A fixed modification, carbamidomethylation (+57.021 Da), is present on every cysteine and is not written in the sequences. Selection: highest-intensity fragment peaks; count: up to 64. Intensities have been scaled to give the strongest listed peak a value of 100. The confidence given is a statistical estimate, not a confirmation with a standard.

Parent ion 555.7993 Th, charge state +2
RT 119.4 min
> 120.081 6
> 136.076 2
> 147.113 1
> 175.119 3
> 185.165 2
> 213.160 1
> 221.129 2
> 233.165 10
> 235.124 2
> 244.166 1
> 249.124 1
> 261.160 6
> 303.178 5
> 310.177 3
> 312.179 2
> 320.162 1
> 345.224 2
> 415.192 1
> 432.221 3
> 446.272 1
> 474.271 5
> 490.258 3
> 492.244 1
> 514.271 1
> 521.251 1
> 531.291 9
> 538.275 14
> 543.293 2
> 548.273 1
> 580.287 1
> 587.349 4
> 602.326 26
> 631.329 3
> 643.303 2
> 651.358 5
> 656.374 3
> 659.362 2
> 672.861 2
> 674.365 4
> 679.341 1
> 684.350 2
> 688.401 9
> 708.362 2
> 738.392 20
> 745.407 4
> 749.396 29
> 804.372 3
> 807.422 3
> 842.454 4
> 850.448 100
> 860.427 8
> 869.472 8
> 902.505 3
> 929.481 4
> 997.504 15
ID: LFTFAVEQR
Confidence in the match: 90%
Mods: none
Formula: C52H79N13O14
Monoisotopic mass: 1109.5869 Da
Mass error: -2.6 ppm
Matched intensity: 61%
Bonds covered: 8 of 8
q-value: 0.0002
Peak identities: 175.119 y_1 | 303.178 y_2 | 432.221 y_3 | 531.291 y_4 | 602.326 y_5 | 749.396 y_6 | 850.448 y_7 | 997.504 y_8 | 261.160 b_2 | 415.192 y_3-NH3 | 490.258 y_8-H2O 2+ | 233.165 a_2 | 221.129 internal FT-CO | 249.124 internal FT | 320.162 internal TFA | 120.081 immonium F

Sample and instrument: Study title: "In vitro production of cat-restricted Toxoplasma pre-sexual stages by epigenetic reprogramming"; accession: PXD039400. The study's record names Homo sapiens and Toxoplasma gondii RH. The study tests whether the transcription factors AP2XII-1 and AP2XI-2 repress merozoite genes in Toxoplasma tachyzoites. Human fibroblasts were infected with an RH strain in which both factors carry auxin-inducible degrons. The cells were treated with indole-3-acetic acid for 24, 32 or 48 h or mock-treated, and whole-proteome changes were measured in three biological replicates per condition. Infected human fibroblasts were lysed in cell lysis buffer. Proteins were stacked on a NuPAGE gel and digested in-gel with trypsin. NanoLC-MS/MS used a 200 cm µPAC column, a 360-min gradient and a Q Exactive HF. Recorded for this sample: strain: RH AP2XII-1 mAID / AP2XI-2 mAID; material: infected human foreskin fibroblast cells; genotype: AP2XII-1 and AP2XI-2 conditional double knockdown (auxin-inducible degron); treatment: indole-3-acetic acid (AP2 depletion); time: 48 h; medium: DMEM with 10% fetal bovine serum. Proteolysis was carried out with trypsin. Measurements were performed with Q Exactive HF as the instrument.